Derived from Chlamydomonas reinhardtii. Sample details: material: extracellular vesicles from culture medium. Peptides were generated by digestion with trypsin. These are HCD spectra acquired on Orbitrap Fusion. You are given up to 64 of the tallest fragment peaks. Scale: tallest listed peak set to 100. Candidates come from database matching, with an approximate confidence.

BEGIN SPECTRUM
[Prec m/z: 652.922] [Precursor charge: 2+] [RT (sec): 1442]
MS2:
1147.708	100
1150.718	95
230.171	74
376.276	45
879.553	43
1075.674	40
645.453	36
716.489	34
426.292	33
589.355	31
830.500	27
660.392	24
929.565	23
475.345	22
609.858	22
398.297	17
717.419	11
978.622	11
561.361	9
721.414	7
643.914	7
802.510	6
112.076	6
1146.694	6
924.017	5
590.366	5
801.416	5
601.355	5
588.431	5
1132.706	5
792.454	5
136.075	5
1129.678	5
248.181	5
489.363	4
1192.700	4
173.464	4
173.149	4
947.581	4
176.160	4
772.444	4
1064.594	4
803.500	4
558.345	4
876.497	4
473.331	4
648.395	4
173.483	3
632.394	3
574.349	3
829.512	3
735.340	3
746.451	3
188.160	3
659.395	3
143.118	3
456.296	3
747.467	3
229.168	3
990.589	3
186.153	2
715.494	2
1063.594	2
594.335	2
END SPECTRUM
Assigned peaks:
376.276 y1
475.345 y2
588.431 y3
645.453 y4
716.489 y5
879.553 y6
978.622 y7
426.292 b2
589.355 b3
660.392 b4
717.419 b5
830.500 b6
929.565 b7
398.297 a2
561.361 a3
632.394 a4
802.510 a6
643.914 p-H2O 2+
136.075 imm(Y)
230.171 cleaved tag
Likeliest peptide: [+229.1629]-PVYAGLVK[+229.1629] - 99%
Modifications: a TMT 6/10/11-plex tag on the N-terminus and a TMT 6/10/11-plex tag on K8; Theoretical neutral mass: 1303.8270 Da; Explained intensity: 53%; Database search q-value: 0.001; Observed mass: 1303.829 Da; Peptide ends: one end was not made by the enzyme